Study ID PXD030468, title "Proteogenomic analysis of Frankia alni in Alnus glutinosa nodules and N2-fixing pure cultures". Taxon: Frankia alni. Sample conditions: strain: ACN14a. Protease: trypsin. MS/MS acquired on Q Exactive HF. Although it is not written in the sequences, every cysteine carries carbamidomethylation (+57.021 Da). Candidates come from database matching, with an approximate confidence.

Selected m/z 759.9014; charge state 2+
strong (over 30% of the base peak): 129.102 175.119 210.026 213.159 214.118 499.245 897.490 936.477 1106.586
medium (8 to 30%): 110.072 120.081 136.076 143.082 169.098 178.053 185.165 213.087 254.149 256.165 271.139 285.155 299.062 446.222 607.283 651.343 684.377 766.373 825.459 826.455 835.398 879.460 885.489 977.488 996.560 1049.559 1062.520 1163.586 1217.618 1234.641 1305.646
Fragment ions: y1 = 175.119; y5 = 651.343; y6 = 766.373; y7 = 879.460; y8 = 936.477; y9 = 1049.559; y10 = 1106.586; y11 = 1234.641; b2 = 143.082; b3 = 214.118; b4 = 285.155; y11-NH3 = 1217.618; AAQ internal = 271.139; immonium Y = 136.076
Assignment: AAAAQGIGIDELYAR (very high)
Calculated monoisotopic mass: 1517.7838 Da
Mass error: +2.9 ppm
Bond coverage: 10 of 14
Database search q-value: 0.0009
From protein: Short-chain dehydrogenase/reductase SDR (FRAAL1958, Q0RPC5)
Another precursor seems to contribute: LDMYVAAAGINPQR (2+), giving y6 = 684.377; y8 = 826.455; b8 = 835.398; y9 = 897.490; y10 = 996.560